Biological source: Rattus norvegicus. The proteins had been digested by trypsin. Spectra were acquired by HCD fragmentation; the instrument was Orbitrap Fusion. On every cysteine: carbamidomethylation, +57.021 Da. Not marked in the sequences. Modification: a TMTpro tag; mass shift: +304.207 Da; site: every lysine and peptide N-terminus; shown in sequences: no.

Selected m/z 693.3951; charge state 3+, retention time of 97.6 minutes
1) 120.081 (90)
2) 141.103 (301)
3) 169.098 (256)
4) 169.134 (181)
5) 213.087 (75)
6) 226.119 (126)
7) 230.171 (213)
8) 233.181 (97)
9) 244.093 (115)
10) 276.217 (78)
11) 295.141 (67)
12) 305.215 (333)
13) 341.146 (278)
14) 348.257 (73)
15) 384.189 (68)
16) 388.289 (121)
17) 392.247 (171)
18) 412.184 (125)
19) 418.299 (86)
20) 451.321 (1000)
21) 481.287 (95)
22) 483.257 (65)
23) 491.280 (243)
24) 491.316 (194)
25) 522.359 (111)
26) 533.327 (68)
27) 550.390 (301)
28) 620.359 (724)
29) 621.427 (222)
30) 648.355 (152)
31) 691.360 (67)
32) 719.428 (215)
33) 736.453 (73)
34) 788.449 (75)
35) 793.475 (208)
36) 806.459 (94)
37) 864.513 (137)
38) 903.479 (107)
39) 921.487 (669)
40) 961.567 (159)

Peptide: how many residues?
Length: 15 residues.

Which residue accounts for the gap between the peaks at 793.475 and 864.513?
The gap is 71.038, which matches alanine (A), residue mass 71.037.

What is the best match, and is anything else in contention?
SVEVSDPVPAGDAVK (99%)

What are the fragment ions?
141.103: internal-PA-CO; 169.098: internal-PA; 213.087: internal-DP; 226.119: internal-PAG; 244.093: internal-AGD; 305.215: intact tag; 341.146: internal-PAGD; 392.247: b1; 412.184: internal-PAGDA; 451.321: y1; 481.287: y7²⁺; 491.316: b2; 550.390: y2; 620.359: b3; 621.427: y3; 719.428: b4; 736.453: y4; 788.449: b5-H2O; 793.475: y5; 806.459: b5; 864.513: y6; 903.479: b6-H2O; 921.487: b6; 961.567: y7